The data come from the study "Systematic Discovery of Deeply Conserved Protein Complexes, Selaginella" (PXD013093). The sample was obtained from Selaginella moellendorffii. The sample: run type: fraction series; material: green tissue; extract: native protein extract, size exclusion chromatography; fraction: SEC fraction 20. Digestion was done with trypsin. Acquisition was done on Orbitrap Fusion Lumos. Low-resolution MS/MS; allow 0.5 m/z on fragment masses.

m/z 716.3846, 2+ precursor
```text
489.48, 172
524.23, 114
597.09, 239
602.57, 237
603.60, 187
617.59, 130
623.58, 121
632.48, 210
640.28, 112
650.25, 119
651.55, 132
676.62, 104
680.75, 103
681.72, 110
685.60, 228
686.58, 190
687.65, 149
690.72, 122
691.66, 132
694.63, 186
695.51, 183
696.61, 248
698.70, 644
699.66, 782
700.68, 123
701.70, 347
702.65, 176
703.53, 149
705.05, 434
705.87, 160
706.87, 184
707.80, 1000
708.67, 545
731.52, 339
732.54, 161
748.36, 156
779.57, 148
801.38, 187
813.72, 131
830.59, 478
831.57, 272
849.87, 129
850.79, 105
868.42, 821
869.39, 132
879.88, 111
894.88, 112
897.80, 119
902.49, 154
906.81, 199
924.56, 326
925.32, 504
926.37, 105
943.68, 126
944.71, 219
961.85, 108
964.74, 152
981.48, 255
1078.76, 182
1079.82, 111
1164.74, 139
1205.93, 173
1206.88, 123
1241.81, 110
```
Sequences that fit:
1. LIDFIVNNGQNGK | fairly confident, 90%
Modified residues: none
Calculated mass: 1430.7518 Da
Error: +2.0 ppm
Intensity explained: 26%
Bonds covered: 5 of 12
Neutral mass: 1430.755 Da
Fragment assignments:
489.48 b(4)
602.57 b(5)
617.59 y(6)
701.70 b(6)
702.65 b(6) iso1
707.80 prec-H2O++
731.52 y(7)
732.54 y(7) iso1
830.59 y(8)
831.57 y(8) iso1
943.68 y(9)
1205.93 y(11)
1206.88 y(11) iso1